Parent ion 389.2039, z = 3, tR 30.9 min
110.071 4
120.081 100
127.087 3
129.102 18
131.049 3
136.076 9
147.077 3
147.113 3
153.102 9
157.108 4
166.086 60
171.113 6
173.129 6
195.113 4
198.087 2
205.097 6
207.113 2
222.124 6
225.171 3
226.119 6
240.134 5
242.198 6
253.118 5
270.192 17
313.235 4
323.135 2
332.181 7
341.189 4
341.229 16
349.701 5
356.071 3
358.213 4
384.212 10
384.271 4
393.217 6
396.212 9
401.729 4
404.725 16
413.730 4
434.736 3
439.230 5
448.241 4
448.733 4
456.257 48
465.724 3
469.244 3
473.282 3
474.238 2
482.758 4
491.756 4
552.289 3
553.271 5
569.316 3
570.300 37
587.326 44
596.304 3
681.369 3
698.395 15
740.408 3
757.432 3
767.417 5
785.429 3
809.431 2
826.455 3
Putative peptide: RIADNKQSSF (prob. 0.99)
Modifications: none
Mass error: +1.0 ppm
Backbone bonds with an ion: 8 of 9
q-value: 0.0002
Source protein: Inter-alpha-trypsin inhibitor heavy chain H1 (ITIH1, P19827)
Protein positions: 514-523
Taxon: Homo sapiens
Assignments: imm(F) 120.08, b2-NH3^2+ 127.09, y1 166.09, a2 242.20, y2 253.12, b2 270.19, a3 313.24, b6-NH3^2+ 341.19, b3 341.23, b6^2+ 349.70, b7-H2O^2+ 404.73, b7^2+ 413.73, b4-NH3 439.23, b8-H2O^2+ 448.24, b8-NH3^2+ 448.73, b4 456.26, b9-H2O^2+ 491.76, b5-H2O 552.29, b5-NH3 553.27, b5 570.30, y5 596.30, b6-NH3 681.37, b6 698.40, b7-NH3 809.43, b7 826.46

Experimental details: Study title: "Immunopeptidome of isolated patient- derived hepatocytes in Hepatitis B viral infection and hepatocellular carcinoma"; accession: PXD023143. The sample was obtained from Homo sapiens. Recorded for this sample: extract: HLA-I bound peptides (immunoprecipitation). Measurement was carried out with no protease digestion. The fragmentation method was HCD, and the measurements were made on Orbitrap Fusion Lumos.